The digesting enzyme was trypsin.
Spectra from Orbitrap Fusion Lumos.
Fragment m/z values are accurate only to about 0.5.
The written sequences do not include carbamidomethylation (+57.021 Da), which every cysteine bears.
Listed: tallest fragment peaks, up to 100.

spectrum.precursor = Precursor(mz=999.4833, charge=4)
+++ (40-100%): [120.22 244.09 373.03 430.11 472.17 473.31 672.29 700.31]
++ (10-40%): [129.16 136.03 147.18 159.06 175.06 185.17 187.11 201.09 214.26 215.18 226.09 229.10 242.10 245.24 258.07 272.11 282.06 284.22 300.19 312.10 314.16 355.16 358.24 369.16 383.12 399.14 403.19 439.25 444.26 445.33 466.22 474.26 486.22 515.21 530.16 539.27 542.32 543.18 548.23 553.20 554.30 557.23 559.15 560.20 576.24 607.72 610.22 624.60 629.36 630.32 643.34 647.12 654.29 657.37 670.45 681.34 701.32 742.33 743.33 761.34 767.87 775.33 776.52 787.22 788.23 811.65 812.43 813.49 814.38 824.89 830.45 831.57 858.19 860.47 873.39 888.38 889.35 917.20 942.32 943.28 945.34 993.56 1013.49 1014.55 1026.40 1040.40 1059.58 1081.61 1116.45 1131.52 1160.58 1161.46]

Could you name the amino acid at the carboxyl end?
K, lysine.

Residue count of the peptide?
A total of 37 residues.

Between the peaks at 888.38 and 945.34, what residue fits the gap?
For a gap of 56.96, the match is glycine (G), with residue mass 57.02.

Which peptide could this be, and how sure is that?
  VEEFAAQLGSSIVLPCDVAEDASIDAM(+15.99)FAELGNVWPK [99%]

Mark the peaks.
147.18: y(1) +K, 244.09: y(2) +P, 430.11: y(3) +W, 643.34: y(5) +NV, 700.31: y(6) +G, 813.49: y(7) +L, 472.17: y(8)^2 +E, 1013.49: y(9) +A, 1160.58: y(10) +F, 1040.40: y(19)^2, 229.10: b(2) +VE, 576.24: b(5) +EFA, 775.33: b(7) +AQ, 888.38: b(8) +L, 945.34: b(9) +G, 226.09: y(2)-H2O, 201.09: a(2), 548.23: a(5), 120.22: F immonium, 159.06: W immonium, 701.32: y(6) iso1, 776.52: b(7) iso1, 889.35: b(8) iso1, 1014.55: y(9) iso1, 1161.46: y(10) iso1

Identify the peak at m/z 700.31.
That peak, m/z 700.31, is y(6): the last 6 residues (GNVWPK), charge 1+.